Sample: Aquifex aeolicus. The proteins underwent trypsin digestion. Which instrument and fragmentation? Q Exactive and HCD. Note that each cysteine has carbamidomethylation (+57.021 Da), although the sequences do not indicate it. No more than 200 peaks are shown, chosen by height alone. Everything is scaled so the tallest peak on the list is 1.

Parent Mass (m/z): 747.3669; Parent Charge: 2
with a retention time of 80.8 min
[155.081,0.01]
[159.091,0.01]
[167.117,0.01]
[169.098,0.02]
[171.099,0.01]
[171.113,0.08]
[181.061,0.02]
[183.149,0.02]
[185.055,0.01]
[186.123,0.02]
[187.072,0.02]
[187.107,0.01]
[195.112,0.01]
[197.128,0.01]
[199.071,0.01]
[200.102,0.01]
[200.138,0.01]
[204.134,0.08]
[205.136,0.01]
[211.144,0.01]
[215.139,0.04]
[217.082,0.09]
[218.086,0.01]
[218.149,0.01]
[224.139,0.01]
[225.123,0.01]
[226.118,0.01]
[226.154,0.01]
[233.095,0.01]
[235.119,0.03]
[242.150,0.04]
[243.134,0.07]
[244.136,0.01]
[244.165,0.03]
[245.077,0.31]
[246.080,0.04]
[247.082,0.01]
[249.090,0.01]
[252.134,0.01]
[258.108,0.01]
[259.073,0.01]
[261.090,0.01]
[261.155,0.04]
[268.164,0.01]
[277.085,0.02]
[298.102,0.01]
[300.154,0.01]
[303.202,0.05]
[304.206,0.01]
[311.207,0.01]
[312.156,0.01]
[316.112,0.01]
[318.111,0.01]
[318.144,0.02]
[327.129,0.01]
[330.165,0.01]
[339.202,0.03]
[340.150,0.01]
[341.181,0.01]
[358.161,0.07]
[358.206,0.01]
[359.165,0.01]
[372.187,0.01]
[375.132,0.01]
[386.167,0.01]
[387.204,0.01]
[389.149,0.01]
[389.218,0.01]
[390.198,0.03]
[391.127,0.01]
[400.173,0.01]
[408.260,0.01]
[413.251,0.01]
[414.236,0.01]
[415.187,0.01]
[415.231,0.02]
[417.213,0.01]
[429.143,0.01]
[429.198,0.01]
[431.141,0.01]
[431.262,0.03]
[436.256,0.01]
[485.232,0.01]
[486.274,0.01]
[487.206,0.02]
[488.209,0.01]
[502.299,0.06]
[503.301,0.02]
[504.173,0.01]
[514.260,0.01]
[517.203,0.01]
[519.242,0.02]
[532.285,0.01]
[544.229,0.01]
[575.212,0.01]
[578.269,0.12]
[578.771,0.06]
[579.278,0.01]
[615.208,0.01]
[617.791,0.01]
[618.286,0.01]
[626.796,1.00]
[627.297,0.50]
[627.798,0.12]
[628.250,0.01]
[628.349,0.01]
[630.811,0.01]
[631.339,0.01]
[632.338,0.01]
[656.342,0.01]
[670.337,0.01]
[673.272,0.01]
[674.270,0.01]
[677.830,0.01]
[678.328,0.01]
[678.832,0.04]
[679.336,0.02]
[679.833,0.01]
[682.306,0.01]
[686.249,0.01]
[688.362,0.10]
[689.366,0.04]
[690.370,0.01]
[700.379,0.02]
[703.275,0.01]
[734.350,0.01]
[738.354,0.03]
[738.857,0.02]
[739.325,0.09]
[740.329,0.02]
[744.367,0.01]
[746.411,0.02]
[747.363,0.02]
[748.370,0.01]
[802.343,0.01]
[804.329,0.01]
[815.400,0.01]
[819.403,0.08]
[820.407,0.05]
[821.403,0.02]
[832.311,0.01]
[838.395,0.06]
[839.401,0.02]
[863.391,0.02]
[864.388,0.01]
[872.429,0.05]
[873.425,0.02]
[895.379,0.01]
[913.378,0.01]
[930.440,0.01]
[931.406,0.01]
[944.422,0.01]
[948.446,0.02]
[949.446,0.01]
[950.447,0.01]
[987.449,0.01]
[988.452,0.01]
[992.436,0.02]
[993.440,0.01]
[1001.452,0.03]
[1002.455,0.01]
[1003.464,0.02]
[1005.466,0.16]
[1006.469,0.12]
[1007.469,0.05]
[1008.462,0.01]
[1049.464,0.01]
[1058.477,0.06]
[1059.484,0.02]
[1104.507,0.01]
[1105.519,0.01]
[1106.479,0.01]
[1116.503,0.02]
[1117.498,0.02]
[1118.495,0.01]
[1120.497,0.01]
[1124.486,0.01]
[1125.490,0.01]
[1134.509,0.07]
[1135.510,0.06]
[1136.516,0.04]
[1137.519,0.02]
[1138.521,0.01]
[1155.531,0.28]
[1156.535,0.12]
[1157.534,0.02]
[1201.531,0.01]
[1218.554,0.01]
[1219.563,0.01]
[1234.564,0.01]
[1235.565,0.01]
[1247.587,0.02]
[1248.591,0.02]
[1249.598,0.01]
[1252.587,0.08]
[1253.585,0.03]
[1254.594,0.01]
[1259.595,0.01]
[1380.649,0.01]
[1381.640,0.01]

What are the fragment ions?
ion	m/z
y2+	204.134
y3+	261.155
y4+	390.198
y5+	519.242
y6+	682.306
y7+	739.325
y8+	838.395
y9+	1001.452
y10+	1058.477
y11+	1155.531
y11++	578.269
y12+	1252.587
y12++	626.796
y14+	1380.649
b2+	171.113
b3+	242.150
b4+	339.202
b5+	436.256
b7+	656.342
y2-H2O+	186.123
y2-NH3+	187.107
y4-H2O+	372.187
y12-H2O+	1234.564
y12-H2O++	617.791
b3-H2O+	224.139
a4+	311.207
a5+	408.260
a7+	628.349
precursor++	747.363
internal-PG	155.081
internal-PP-CO	167.117
internal-AP	169.098
internal-EG	187.072
internal-PP	195.112
internal-GAP	226.118
internal-PPG	252.134
internal-EEG-H2O	298.102
internal-EEG	316.112
internal-PGY	318.144
internal-PGYV	417.213
y2+ M+1	205.136
y11++ M+1	578.771
y11++ M+2	579.278
y12++ M+1	627.297
y12++ M+2	627.798
y7+ M+1	740.329
y8+ M+1	839.401
y9+ M+1	1002.455
y10+ M+1	1059.484
y11+ M+1	1156.535
y11+ M+2	1157.534
y12-H2O+ M+1	1235.565
y12+ M+1	1253.585
y12+ M+2	1254.594

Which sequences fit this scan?
IGAPPGYVGYEEGGK (99%)

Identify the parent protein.
Chaperone protein ClpB (clpB, O67588), residues 768 to 782.

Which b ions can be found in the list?
b2, b3, b4, b5 and b7.

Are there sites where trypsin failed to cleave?
None were missed.

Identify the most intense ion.
m/z 626.796: y12++, the last 12 residues (PPGYVGYEEGGK), charge 2+.